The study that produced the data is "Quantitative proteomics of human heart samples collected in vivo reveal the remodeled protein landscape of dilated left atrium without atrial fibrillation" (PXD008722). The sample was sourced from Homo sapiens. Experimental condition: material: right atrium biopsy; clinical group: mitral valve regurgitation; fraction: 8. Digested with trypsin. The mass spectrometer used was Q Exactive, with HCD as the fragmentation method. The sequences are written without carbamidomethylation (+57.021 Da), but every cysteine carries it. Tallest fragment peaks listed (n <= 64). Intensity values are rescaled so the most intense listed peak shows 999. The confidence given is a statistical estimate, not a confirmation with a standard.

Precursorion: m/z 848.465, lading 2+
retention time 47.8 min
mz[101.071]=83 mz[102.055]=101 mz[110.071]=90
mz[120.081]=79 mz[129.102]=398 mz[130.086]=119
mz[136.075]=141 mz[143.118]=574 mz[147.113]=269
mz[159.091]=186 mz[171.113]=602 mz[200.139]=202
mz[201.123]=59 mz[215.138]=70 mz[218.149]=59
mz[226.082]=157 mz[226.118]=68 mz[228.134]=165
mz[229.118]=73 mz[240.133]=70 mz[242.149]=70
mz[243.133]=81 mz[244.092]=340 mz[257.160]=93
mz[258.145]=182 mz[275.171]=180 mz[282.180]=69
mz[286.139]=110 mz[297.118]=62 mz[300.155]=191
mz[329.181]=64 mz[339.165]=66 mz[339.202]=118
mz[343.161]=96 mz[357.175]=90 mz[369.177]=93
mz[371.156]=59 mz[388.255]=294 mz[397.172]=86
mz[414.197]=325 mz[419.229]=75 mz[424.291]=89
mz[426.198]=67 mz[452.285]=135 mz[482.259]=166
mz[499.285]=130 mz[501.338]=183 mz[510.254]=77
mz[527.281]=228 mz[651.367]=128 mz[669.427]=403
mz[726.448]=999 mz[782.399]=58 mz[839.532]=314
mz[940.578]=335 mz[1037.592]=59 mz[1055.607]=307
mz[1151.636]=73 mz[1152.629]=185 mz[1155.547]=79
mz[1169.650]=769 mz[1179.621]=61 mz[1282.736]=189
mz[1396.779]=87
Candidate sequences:
  AVENINN[Deamidated]TLGPALLQK: 0.98
Mods: deamidation on N7; Calculated monoisotopic mass: 1694.9203 Da; Intensity explained: 83%; Backbone bonds with an ion: 13 of 15; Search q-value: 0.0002; Source protein: Beta-enolase (ENO3, P13929); Taxon: Homo sapiens; Observed mass: 1694.915 Da; Residues whose order the peaks leave open: A1-V2, P11-A12
Fragment annotation:
y1 147.11
y2 275.17
y3 388.26
y4 501.34
y6 669.43
y7 726.45
y8 839.53
y9 940.58
y10 1055.61
y11 1169.65
y12 1282.74
y13 1396.78
b2 171.11
b3 300.16
b4 414.20
b5 527.28
y1-18 129.10
y1-17 130.09
y2-18 257.16
y2-17 258.15
y10-18 1037.59
y11-18 1151.64
y11-17 1152.63
b4-17 397.17
b5-17 510.25
a2 143.12
a5 499.29
int(NI-28) 200.14
int(VE-28) 201.12
int(TL) 215.14
int(EN-18) 226.08
int(GPA) 226.12
int(NI) 228.13
int(VE) 229.12
int(LQ) 242.15
int(EN) 244.09
int(PAL) 282.18
int(ENI-18) 339.17
int(LGPA) 339.20
int(VEN) 343.16
int(ENI) 357.18
imm(Q) 101.07
imm(E) 102.06